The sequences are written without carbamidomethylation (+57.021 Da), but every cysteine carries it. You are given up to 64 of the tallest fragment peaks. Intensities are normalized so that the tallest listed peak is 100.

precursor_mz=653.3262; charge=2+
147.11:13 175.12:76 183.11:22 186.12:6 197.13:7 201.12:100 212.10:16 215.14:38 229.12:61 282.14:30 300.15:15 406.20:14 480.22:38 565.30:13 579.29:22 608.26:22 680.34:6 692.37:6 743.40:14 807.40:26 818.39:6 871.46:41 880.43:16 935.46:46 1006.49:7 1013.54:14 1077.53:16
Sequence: EVAAGADLVSAM(+15.99)R, confident
Modified residues: oxidation on M12
Share of listed intensity explained: 74%
Bonds covered: 8 of 12
Measured neutral mass: 1304.638 Da
Order not fixed by the main ion series: E1-V2, G5-A6, S10-M12
Fragment matches:
147.11 13 ?
175.12 76 y(1)
183.11 22 ?
186.12 6 ?
197.13 7 ?
201.12 100 a(2)
212.10 16 ?
215.14 38 ?
229.12 61 b(2)
282.14 30 b(3)-18
300.15 15 b(3)
406.20 14 ?
480.22 38 y(4)
565.30 13 ?
579.29 22 y(5)
608.26 22 ?
680.34 6 ?
692.37 6 y(6)
743.40 14 y(7)-64
807.40 26 y(7)
818.39 6 ?
871.46 41 y(9)-64
880.43 16 ?
935.46 46 y(9)
1006.49 7 y(10)
1013.54 14 y(11)-64
1077.53 16 y(11)

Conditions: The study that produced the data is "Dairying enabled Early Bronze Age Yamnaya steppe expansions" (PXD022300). Ancient dental calculus from individuals of the western Eurasian steppe, from the Eneolithic to the Late Bronze Age, was analysed by shotgun palaeoproteomics. The aim was to detect dietary milk proteins and their animal source, and to test whether dairying began at the start of the Early Bronze Age. Each run is one individual's calculus extract. Recorded for this sample: organism: Homo sapiens; material: dental calculus (ancient). The protein sample was treated with trypsin for digestion. Spectrometer: Q Exactive HF.